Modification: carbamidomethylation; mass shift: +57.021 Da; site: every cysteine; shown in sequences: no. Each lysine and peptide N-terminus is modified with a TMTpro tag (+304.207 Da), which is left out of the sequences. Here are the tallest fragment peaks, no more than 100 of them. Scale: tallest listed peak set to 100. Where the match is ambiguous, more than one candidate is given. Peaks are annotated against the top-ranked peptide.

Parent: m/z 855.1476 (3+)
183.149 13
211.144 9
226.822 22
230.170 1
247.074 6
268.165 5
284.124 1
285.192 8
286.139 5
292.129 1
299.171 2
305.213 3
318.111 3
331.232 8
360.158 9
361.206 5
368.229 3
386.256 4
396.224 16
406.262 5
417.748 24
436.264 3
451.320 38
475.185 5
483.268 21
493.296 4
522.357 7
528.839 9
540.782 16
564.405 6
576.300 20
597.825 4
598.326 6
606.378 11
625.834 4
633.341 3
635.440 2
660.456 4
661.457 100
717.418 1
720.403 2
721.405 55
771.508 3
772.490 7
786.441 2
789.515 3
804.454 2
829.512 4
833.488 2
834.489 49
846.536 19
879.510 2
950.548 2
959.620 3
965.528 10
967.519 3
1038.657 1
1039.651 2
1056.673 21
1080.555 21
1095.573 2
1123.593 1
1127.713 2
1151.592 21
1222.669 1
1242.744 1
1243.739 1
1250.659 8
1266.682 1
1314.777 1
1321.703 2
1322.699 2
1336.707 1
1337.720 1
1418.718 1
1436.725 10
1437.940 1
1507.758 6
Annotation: y1 +K at 451.320, y2 +I at 564.405, y3 +P at 661.457, y3(2+) at 331.232, y4 +Q at 789.515, y5 +G at 846.536, y6 +I at 959.620, y7 +P at 1056.673, y7(2+) at 528.839, y8 +A at 1127.713, y9 +D at 1242.744, b1 +T at 406.262, b2 +S at 493.296, b3 +L at 606.378, b4 +D at 721.405, b5 +L at 834.489, b6 +M at 965.528, b7 +D at 1080.555, b8 +A at 1151.592, b9 +V at 1250.659, b10 +A at 1321.703, b11 +D at 1436.725, b12 +A at 1507.758, y4-H2O at 771.508, y4-NH3 at 772.490, y5-NH3 at 829.512, y7-NH3 at 1039.651, b11-H2O at 1418.718, a8 at 1123.593, a9 at 1222.669, internal PI-CO at 183.149, internal PI at 211.144, internal MD at 247.074, internal PIG at 268.165, internal DAP at 284.124, internal DAV at 286.139, internal IGQ at 299.171, internal MDA at 318.111, internal DLM at 360.158, internal PIGQ at 396.224, internal DLMD at 475.185, tag ion at 305.213, y9 iso1 at 1243.739, b10 iso1 at 1322.699
Top hit: TSLDLMDAVADAPIGQPIK [0.99]
PTMs: only the fixed ones | Molecular formula: C101[13C]14H193N23[15N]4O35S | Precursor mass error: -0.6 ppm | Bond coverage: 18 of 18 | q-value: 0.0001 | Source protein: Probable periplasmic serine endoprotease DegP-like (algY, Q6MJH7) | Residues: 329-347 | Protein's organism: Bdellovibrio bacteriovorus | Residues whose order the peaks leave open: none

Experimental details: Sample organism: Bdellovibrio bacteriovorus HD100. Sample conditions: strain: HD100 and K-12 MG1655; material: cell pellet; genotype: wild type; medium: Ca/HEPES buffer. Proteins were subjected to digestion with trypsin. The mass spectrometer was Orbitrap Fusion Lumos.